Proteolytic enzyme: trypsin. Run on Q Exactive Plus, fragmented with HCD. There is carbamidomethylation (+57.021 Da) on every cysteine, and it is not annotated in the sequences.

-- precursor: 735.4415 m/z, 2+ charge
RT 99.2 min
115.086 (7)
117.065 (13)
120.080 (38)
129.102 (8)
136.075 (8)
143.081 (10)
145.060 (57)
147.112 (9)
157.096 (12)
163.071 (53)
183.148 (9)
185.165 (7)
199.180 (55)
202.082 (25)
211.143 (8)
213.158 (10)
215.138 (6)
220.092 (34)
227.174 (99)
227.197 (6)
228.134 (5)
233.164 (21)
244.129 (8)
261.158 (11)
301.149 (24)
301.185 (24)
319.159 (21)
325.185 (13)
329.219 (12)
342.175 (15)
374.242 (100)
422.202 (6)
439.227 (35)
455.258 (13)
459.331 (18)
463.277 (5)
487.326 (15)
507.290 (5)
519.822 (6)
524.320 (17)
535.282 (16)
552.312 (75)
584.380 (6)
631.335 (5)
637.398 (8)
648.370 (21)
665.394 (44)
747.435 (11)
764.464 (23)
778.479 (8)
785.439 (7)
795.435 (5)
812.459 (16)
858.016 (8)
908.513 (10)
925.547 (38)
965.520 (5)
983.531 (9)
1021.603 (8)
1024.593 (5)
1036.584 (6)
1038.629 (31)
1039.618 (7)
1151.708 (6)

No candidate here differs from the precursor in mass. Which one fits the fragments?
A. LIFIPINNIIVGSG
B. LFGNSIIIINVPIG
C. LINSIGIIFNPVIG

Chosen: A (LIFIPINNIIVGSG). Match counts for b and y ions: 10 for A, 1 for B and 1 for C.

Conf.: 99%
Fragment annotation: y2 at 163.071, y3 at 220.092, y4 at 319.159, b2 at 227.174, b3 at 374.242, b4 at 487.326, b5 at 584.380, b8 at 925.547, b9 at 1038.629, b10 at 1151.708, y2-H2O at 145.060, y3-H2O at 202.082, y4-H2O at 301.149, b8-NH3 at 908.513, b9-NH3 at 1021.603, a2 at 199.180, a4 at 459.331, VG-CO internal at 129.102, VG internal at 157.096, IP-CO internal at 183.148, IV-CO internal at 185.165, IP internal at 211.143, IV internal at 213.158, IN internal at 228.134, IF-CO internal at 233.164, VGS internal at 244.129, IF internal at 261.158, PIN internal at 325.185, INN internal at 342.175, PINN internal at 439.227, INNI internal at 455.258, PINNI internal at 552.312, PINNII internal at 665.394, imm F at 120.080